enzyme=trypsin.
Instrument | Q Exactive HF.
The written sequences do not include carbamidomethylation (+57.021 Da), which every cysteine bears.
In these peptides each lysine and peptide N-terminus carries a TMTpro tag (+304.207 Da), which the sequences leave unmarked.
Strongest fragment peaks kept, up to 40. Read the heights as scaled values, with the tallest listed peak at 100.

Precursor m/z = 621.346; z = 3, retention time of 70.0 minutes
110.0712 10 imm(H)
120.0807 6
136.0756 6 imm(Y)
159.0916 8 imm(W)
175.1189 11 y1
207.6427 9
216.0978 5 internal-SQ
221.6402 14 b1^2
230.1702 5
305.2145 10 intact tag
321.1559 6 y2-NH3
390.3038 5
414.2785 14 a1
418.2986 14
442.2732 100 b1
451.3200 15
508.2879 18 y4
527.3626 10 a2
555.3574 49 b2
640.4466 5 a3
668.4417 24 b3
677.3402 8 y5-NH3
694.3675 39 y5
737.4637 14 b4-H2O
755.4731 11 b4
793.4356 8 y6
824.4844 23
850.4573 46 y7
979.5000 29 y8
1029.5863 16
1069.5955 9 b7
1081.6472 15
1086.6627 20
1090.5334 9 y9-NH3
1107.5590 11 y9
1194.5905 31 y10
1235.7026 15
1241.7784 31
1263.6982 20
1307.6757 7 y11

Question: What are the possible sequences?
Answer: HILSQEGVWGLYR - very strong

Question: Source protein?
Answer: Mitochondrial adenyl nucleotide antiporter SLC25A23 (Slc25a23, M0R4V4), residues 423 to 435.